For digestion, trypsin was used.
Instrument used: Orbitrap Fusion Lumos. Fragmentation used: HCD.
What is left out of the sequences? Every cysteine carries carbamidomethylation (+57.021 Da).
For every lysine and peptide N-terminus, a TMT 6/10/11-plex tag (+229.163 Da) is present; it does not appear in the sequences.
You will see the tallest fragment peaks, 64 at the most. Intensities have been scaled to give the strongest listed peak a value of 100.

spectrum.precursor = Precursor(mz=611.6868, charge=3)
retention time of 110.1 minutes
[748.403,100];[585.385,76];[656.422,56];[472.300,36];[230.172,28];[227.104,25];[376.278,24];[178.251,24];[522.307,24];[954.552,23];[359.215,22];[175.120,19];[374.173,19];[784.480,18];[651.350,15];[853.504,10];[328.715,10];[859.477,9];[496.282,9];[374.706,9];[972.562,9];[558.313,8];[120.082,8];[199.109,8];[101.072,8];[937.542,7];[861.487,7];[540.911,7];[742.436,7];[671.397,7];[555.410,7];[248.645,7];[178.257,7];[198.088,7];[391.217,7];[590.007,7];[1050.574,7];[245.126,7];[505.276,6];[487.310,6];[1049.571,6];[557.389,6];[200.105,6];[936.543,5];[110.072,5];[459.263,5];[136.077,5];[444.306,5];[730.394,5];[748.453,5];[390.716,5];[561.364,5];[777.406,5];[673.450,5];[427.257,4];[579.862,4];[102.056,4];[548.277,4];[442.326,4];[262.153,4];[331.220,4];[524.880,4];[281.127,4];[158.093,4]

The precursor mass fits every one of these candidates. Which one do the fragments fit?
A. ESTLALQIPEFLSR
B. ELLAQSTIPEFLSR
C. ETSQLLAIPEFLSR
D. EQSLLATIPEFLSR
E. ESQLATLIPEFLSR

Answer: B
Matched b and y ions: 9 for A, 14 for B, 9 for C, 9 for D and 10 for E.

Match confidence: very high
What each peak is:
| m/z | ion |
|---|---|
| 175.120 | y1 |
| 262.153 | y2 |
| 522.307 | y4 |
| 651.350 | y5 |
| 748.403 | y6 |
| 374.706 | y6++ |
| 861.487 | y7 |
| 1049.571 | y9 |
| 359.215 | b1 |
| 472.300 | b2 |
| 585.385 | b3 |
| 656.422 | b4 |
| 784.480 | b5 |
| 972.562 | b7 |
| 158.093 | y1-NH3 |
| 245.126 | y2-NH3 |
| 505.276 | y4-NH3 |
| 730.394 | y6-H2O |
| 853.504 | b6-H2O |
| 954.552 | b7-H2O |
| 331.220 | a1 |
| 444.306 | a2 |
| 557.389 | a3 |
| 199.109 | int. PE-CO |
| 200.105 | int. AQ |
| 227.104 | int. PE |
| 374.173 | int. PEF |
| 101.072 | imm Q |
| 102.056 | imm E |
| 120.082 | imm F |
| 230.172 | cleaved tag |
| 1050.574 | y9 13C |